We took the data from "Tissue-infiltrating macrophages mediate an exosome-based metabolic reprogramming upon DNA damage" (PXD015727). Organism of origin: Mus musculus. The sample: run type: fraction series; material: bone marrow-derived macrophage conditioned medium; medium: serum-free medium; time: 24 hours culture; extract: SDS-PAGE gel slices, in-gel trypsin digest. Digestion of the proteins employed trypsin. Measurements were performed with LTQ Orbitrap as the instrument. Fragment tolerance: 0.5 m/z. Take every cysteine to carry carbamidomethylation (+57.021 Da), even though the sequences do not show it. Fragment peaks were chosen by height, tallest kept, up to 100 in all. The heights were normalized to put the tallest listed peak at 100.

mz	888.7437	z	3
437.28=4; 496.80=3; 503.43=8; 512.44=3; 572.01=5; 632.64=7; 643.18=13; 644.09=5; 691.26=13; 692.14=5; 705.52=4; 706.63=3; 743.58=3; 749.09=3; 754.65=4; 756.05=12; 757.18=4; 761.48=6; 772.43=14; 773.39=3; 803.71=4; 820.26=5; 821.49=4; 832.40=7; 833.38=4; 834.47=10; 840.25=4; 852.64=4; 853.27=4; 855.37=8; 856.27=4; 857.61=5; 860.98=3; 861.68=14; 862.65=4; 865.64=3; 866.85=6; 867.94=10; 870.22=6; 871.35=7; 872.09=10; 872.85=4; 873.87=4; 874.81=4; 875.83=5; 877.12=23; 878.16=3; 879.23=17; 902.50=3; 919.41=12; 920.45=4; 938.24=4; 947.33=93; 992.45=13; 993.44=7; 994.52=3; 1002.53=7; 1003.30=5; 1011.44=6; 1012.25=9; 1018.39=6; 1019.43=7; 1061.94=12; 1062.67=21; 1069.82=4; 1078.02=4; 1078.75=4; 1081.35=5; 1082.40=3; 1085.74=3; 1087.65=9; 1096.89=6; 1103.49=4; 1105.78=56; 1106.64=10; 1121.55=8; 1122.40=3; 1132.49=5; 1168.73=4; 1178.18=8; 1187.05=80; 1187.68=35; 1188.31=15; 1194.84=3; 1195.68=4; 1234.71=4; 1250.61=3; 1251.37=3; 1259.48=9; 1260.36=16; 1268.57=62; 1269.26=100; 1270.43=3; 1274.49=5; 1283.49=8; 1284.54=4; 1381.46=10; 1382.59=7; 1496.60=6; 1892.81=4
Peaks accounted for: 503.43 y4 | 761.48 y6 | 832.40 y7 | 992.45 y8 | 1121.55 y9 | 1234.71 y10 | 1381.46 y11 | 691.26 y11^2+ | 1496.60 y12 | 749.09 y12^2+ | 1892.81 y16 | 947.33 y16^2+ | 1011.44 y17^2+ | 1061.94 y18^2+ | 1105.78 y19^2+ | 1187.05 y20^2+ | 1268.57 y21^2+ | 643.18 b5 | 1283.49 b11 | 1103.49 y9-H2O | 772.43 b13^2+ or b6 | 1259.48 b21^2+ or y21-H2O^2+ | 644.09 b5 isotope | 833.38 y7 isotope | 993.44 y8 isotope | 1122.40 y9 isotope | 1284.54 b11 isotope | 1382.59 y11 isotope
Ranking:
1) KYYSTEPEAVDFLECAEEAREK 0.99
Modified residues: only the fixed ones | Calculated mass: 2663.2061 Da | Error: +1.2 ppm | Backbone bonds with an ion: 14 of 21 | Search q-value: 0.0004 | Neutral mass: 2663.209 Da | Stretches of unproven order: P7-V10, A19-K22